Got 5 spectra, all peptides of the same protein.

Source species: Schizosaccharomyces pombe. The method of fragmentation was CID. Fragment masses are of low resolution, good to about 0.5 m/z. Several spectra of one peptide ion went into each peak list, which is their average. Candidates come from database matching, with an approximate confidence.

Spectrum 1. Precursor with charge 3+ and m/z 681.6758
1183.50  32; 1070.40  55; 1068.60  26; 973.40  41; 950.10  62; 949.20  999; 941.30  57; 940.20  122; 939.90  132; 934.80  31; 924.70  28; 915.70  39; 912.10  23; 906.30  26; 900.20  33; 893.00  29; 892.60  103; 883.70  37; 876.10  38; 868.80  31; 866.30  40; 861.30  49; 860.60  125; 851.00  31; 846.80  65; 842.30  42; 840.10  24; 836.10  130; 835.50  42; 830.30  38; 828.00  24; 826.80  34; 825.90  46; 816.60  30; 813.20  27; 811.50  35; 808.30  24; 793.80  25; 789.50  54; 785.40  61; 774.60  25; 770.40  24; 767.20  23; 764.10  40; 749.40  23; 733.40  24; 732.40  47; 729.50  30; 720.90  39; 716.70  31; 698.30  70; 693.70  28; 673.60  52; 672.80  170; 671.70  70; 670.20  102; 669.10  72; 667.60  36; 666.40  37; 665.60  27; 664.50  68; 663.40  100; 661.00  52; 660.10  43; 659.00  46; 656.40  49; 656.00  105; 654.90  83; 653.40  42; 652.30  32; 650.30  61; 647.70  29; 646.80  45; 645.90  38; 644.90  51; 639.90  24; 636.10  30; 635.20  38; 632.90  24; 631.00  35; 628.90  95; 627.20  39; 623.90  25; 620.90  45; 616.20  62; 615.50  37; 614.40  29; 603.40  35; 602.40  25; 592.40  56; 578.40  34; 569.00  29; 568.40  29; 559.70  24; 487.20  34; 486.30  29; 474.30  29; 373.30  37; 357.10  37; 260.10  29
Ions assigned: 260.10 [y2 +IK]; 474.30 [y4 +TL]; 603.40 [y5 +E]; 732.40 [y6 +E]; 860.60 [y7 +Q]; 698.30 [b6]; 1070.40 [b10]; 1183.50 [b11 +I]; 656.00 [b12(2+) +Q]; 892.60 [b16(2+)]; 949.20 [b17(2+) +I]; 939.90 [b17-H2O(2+)]; 670.20 [a6]; 836.10 [y15(2+) or b15(2+)]; 733.40 [y6 iso1]
Sequences that fit: {"DEKPDLDGAEIQEETLIK": "99%"}

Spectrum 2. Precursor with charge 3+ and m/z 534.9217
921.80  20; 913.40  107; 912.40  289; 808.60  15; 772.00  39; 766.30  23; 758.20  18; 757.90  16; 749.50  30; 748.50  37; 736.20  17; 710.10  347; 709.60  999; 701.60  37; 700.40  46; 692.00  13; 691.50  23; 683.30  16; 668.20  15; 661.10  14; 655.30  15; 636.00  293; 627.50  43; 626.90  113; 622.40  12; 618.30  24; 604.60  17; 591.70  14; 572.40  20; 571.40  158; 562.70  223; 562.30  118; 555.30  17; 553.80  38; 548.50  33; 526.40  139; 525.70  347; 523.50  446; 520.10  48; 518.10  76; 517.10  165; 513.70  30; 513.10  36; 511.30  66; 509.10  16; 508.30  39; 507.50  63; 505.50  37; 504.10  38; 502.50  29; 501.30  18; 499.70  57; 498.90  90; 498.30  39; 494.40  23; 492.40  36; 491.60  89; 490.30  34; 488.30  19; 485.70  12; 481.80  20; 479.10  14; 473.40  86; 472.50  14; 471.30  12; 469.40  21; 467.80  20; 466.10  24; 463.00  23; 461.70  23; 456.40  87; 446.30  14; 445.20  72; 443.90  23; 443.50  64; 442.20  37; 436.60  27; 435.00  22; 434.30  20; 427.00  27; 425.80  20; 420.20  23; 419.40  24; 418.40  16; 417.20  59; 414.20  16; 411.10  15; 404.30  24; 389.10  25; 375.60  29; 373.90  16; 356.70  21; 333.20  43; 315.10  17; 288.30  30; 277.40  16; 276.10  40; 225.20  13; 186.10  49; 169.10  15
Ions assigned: 276.10 [y2 +EK]; 404.30 [y4 +GA]; 748.50 [y8]; 571.40 [y11(2+) +QQH]; 636.00 [y12(2+) +E]; 709.60 [y13(2+) +F]; 186.10 [b2 +AN]; 333.20 [b3 +F]; 626.90 [y12-H2O(2+)]; 445.20 [b4-NH3]; 473.40 [y13(3+) or y5-H2O]; 562.30 [a5 or y11-H2O(2+)]; 446.30 [b4-NH3 iso1]
Sequences that fit: {"ANFEQQHSGLSGAEK": "99%"}

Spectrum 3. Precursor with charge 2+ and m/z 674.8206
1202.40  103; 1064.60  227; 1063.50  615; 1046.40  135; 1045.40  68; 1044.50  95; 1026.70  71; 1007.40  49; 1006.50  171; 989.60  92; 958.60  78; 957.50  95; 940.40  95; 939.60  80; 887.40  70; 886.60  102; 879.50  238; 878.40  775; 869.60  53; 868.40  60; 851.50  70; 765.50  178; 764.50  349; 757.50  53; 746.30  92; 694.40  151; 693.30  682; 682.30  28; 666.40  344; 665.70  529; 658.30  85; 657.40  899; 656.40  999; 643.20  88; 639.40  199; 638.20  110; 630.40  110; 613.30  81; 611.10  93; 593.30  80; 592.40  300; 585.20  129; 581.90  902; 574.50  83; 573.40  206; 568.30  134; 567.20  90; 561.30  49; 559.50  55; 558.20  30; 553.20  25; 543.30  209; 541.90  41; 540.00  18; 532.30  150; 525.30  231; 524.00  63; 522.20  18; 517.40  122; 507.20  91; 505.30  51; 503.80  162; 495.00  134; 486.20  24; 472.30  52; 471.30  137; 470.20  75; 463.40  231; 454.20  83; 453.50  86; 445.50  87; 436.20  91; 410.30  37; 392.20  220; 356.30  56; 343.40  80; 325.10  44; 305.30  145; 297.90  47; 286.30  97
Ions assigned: 305.30 [y3 +SAK]; 392.20 [y4 +S]; 463.40 [y5 +A]; 592.40 [y6 +E]; 693.30 [y7 +T]; 764.50 [y8 +A]; 878.40 [y9 +N]; 1006.50 [y10 +Q]; 503.80 [y10(2+)]; 1063.50 [y11 +G]; 532.30 [y11(2+)]; 581.90 [y12(2+) +V]; 286.30 [b3 +ADV]; 343.40 [b4 +G]; 471.30 [b5 +Q]; 585.20 [b6 +N]; 656.40 [b7 +A]; 757.50 [b8 +T]; 886.60 [b9 +E]; 957.50 [b10 +A]; 1044.50 [b11 +S]; 989.60 [y10-NH3]; 325.10 [b4-H2O]; 454.20 [b5-NH3]; 567.20 [b6-H2O]; 568.30 [b6-NH3]; 868.40 [b9-H2O]; 939.60 [b10-H2O]; 940.40 [b10-NH3]; 1026.70 [b11-H2O]; 639.40 [b7-NH3 or y13(2+)]; 665.70 [p-H2O(2+)]; 472.30 [b5 iso1]; 593.30 [y6 iso1]; 694.40 [y7 iso1]; 765.50 [y8 iso1]; 879.50 [y9 iso1]; 887.40 [b9 iso1]; 1007.40 [y10 iso1]; 1045.40 [b11 iso1]; 1064.60 [y11 iso1]
Sequences that fit: {"ADVGQNATEASSAK": "99%"}

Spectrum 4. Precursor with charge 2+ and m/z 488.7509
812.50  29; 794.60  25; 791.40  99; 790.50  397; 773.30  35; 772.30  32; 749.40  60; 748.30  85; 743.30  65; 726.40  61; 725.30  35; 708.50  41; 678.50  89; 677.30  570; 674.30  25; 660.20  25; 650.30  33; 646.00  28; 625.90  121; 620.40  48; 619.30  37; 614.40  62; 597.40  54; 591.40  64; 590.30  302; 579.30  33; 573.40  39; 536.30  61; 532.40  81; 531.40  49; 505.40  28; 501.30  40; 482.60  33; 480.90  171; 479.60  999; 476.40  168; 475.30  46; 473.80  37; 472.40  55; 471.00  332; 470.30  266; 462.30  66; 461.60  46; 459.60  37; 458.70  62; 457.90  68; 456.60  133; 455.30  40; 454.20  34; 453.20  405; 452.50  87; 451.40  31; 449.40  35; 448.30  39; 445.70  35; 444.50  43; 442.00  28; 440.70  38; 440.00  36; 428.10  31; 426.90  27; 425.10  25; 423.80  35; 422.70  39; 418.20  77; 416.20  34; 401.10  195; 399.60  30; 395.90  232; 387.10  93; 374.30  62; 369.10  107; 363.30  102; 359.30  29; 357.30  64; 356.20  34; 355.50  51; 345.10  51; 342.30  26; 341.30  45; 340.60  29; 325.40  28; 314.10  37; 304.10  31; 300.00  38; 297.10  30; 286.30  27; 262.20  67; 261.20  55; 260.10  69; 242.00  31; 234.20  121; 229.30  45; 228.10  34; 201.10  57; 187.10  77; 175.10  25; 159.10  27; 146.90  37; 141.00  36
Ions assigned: 234.20 [y2 +SK]; 363.30 [y3 +E]; 476.40 [y4 +L]; 590.30 [y5 +N]; 677.30 [y6 +S]; 790.50 [y7 +L]; 395.90 [y7(2+)]; 453.20 [y8(2+) +D]; 187.10 [b2 +AD]; 387.10 [b4 +LS]; 501.30 [b5 +N]; 614.40 [b6 +L]; 743.30 [b7 +E]; 369.10 [b4-H2O]; 726.40 [b7-NH3]; 159.10 [a2]; 479.60 [p-H2O(2+)]; 591.40 [y5 iso1]; 791.40 [y7 iso1]
Sequences that fit: {"ADLSNLESK": "99%"}

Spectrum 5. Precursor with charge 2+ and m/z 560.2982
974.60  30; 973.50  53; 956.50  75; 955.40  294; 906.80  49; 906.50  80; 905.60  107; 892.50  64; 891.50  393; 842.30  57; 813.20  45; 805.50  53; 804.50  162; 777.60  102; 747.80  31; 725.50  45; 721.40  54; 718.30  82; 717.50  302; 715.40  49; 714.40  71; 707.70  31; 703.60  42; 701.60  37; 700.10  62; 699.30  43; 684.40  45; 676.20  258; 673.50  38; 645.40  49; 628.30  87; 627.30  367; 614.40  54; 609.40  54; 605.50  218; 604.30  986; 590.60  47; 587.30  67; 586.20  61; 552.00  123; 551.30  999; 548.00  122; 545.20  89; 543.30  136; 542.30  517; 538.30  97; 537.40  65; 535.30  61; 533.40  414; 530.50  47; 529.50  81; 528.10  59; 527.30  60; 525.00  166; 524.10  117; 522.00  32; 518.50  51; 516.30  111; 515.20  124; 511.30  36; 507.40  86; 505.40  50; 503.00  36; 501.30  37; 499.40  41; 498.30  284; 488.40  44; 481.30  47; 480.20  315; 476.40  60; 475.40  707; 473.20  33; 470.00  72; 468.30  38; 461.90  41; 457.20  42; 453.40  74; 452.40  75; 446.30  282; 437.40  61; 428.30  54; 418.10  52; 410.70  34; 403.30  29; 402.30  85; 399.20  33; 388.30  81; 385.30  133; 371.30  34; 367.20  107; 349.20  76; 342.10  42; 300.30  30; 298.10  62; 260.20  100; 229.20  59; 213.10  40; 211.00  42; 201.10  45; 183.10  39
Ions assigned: 260.20 [y2 +LK]; 388.30 [y3 +Q]; 475.40 [y4 +S]; 604.30 [y5 +E]; 717.50 [y6 +L]; 804.50 [y7 +S]; 891.50 [y8 +S]; 446.30 [y8(2+)]; 229.20 [b2 +EV]; 645.40 [b6]; 973.50 [b9 +SQL]; 371.30 [y3-NH3]; 587.30 [y5-NH3]; 298.10 [b3-H2O]; 385.30 [b4-H2O]; 498.30 [b5-H2O]; 627.30 [b6-H2O]; 714.40 [b7-H2O]; 201.10 [a2]; 551.30 [p-H2O(2+)]; 476.40 [y4 iso1]; 499.40 [b5-H2O iso1]; 628.30 [b6-H2O iso1]; 805.50 [y7 iso1]; 892.50 [y8 iso1]; 974.60 [b9 iso1]
Sequences that fit: {"EVSSLESQLK": "99%"}

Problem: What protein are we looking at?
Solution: Nucleoporin nup211 (nup211, O74424).